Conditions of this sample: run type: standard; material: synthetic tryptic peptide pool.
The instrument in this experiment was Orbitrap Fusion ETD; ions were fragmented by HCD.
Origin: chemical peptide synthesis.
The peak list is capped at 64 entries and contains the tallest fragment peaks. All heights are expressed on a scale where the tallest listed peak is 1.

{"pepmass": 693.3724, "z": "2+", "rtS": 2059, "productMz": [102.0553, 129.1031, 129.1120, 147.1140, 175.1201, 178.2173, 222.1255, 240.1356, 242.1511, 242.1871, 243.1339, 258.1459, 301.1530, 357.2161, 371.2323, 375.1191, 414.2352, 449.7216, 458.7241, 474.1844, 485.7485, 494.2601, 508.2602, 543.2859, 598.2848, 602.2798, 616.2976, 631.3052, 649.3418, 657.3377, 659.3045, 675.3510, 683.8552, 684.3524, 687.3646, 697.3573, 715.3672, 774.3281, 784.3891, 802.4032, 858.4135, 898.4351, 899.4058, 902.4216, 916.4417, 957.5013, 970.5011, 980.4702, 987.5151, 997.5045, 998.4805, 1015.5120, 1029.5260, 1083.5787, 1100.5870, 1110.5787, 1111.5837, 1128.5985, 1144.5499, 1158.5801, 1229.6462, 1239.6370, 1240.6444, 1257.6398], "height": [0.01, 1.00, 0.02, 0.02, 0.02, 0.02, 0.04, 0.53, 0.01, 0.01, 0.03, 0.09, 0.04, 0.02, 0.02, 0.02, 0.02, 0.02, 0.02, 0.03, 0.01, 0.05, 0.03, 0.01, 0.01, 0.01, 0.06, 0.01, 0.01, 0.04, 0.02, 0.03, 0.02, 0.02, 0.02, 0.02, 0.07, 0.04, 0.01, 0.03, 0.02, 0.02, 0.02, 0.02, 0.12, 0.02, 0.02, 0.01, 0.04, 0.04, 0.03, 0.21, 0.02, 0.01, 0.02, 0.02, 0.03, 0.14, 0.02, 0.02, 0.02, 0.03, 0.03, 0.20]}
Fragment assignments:
147.1140 → y1 +K
258.1459 → y2 +E(-18.01)
371.2323 → y3 +I
1029.5260 → y10
1144.5499 → y11 +D
242.1871 → b2 +LK
357.2161 → b3 +D
616.2976 → b6 +SGD
715.3672 → b7 +V
802.4032 → b8 +S
916.4417 → b9 +N
458.7241 → b9(2+)
1015.5120 → b10 +V
508.2602 → b10(2+)
1128.5985 → b11 +I
1239.6370 → b12 +E(-18.01)
129.1031 → y1-H2O
240.1356 → y2-H2O
598.2848 → b6-H2O
697.3573 → b7-H2O
784.3891 → b8-H2O
898.4351 → b9-H2O
899.4058 → b9-NH3
449.7216 → b9-H2O(2+)
997.5045 → b10-H2O
998.4805 → b10-NH3
1110.5787 → b11-H2O
1111.5837 → b11-NH3
687.3646 → a7
987.5151 → a10
1100.5870 → a11
301.1530 → internal-VSN
375.1191 → internal-DSGD
414.2352 → internal-SNVI
1240.6444 → b12 isotope
Top hit: LKDSGDVSNVIE(-18.01)K
Assignment confidence: 50%
Lower-ranked matches: KLDSGDVSNVIE(-18.01)K (confidence 20%)